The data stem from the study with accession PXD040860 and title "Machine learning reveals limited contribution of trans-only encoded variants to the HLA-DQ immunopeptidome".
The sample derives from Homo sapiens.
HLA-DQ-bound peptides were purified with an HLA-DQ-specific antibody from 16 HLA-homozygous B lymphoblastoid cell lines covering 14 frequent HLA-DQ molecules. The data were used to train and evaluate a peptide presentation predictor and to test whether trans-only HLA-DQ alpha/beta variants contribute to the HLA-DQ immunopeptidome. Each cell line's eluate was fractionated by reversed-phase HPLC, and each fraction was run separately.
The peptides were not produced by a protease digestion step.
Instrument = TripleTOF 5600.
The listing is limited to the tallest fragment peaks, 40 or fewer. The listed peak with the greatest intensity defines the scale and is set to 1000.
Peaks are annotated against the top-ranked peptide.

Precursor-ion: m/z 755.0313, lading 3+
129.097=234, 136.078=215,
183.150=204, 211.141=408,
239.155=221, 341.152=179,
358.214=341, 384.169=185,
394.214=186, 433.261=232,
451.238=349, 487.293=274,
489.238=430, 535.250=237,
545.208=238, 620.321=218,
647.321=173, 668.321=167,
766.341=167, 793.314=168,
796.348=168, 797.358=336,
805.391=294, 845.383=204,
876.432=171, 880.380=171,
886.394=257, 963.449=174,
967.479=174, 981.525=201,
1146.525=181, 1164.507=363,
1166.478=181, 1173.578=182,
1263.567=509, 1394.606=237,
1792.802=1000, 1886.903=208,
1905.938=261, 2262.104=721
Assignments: 886.394 -> y7 | 1164.507 -> y9 | 1263.567 -> y10 | 1792.802 -> y15 | 211.141 -> b2 | 358.214 -> b3 | 766.341 -> y6-17 | 1146.525 -> y9-18 | 796.348 -> y13-17^2 | 183.150 -> a2 | 136.078 -> imm(Y)
Match: LPFLPSTEDVYDCRVEHWG
ID confidence: 90%
PTMs: none
Molecular formula: C103H147N25O31S
Theoretical neutral mass: 2262.0416 Da
Precursor mass error: +13.5 ppm
Intensity explained: 35%
Cleavages seen: 6 of 18
Species: Homo sapiens